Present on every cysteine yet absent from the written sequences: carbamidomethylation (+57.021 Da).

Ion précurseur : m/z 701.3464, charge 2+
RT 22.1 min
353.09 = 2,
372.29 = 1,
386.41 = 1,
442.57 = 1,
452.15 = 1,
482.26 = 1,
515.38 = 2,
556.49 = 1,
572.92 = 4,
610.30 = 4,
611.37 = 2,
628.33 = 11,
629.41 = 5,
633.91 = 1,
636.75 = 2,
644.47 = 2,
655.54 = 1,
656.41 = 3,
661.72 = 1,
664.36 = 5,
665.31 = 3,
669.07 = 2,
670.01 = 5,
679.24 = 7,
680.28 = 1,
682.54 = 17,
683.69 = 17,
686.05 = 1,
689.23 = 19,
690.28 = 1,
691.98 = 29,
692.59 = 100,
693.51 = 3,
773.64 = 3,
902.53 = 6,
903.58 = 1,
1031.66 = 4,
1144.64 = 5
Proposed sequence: EQLEEEEEAK[Label:13C(6)]R[Label:13C(6)]
Est. probability: 99%
Could also be: nothing close
Monoisotopic mass: 1400.6822 Da
Precursor mass error: -2.8 ppm
Matched intensity: 47%
Backbone bonds with an ion: 7 of 10
From protein: Myosin-9 (Myh9, Q8VDD5)
Order not fixed by the main ion series: E1-Q2, A9-R11
Fragment ions: 386.41 -> y3; 515.38 -> y4; 644.47 -> y5; 773.64 -> y6; 902.53 -> y7; 1031.66 -> y8; 1144.64 -> y9; 572.92 -> y9²⁺; 482.26 -> b4-H2O; 692.59 -> precursor-H2O²⁺; 903.58 -> y7 13C

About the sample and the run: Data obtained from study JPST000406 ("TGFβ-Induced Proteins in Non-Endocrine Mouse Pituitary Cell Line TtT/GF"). Sampled organism(s): Mus musculus. Recorded for this sample: strain: TtT/GF; material: cultured cells; silac mix: vehicle (light) and TGFβ (heavy); fraction: fraction 3. The protein sample was treated with trypsin for digestion. Instrument: LTQ Orbitrap. Fragment m/z values are accurate only to about 0.5.